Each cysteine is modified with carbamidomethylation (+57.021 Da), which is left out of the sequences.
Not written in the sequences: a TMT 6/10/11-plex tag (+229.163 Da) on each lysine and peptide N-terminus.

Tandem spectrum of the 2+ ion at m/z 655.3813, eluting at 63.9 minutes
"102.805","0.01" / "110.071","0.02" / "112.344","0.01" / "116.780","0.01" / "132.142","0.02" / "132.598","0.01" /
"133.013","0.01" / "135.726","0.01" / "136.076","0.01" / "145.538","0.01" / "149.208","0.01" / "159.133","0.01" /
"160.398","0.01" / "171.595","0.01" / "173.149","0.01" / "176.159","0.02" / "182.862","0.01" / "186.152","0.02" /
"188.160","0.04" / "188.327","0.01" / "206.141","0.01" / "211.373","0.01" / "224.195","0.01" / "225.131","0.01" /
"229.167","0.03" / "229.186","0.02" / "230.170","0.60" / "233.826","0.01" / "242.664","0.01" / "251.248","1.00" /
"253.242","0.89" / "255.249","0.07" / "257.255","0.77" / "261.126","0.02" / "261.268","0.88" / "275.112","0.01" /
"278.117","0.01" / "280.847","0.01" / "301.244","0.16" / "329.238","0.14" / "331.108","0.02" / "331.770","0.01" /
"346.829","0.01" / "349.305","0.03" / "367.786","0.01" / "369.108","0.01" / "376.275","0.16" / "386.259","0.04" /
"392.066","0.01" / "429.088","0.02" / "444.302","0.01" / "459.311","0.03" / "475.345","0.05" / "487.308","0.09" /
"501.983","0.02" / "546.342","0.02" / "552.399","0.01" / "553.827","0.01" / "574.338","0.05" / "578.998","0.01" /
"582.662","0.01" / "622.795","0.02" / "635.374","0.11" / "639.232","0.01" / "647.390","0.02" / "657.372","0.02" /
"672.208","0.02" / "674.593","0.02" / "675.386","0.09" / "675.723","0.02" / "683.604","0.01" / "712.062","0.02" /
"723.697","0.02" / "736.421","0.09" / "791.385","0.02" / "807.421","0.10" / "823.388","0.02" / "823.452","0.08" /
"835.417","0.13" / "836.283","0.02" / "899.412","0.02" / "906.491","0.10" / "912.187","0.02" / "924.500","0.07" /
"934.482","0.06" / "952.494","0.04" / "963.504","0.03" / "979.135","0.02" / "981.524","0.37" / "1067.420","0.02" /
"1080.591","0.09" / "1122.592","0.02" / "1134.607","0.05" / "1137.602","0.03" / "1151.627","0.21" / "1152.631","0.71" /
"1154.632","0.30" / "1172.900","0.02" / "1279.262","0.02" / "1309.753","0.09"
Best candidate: VGSTTCVK
Assignment confidence: moderate, 65%
Not ruled out: VGSTCTVK (very low, 5%)
The peaks leave doubt about the order of one residue pair.
Fragment assignments (top candidate): 230.170 intact tag, 301.244 a1, 329.238 b1, 376.275 y1, 386.259 b2, 475.345 y2, 546.342 a4, 574.338 b4, 635.374 y3, 647.390 a5, 657.372 b5-H2O, 675.386 b5, 736.421 y4, 807.421 a6, 835.417 b6, 906.491 y6-H2O, 924.500 y6, 934.482 b7, 963.504 y7-H2O, 981.524 y7, 1309.753 p

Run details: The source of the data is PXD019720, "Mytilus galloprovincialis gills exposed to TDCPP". The origin of the sample is Mytilus galloprovincialis. The digestion used trypsin. The peptides were measured on LTQ Orbitrap Elite.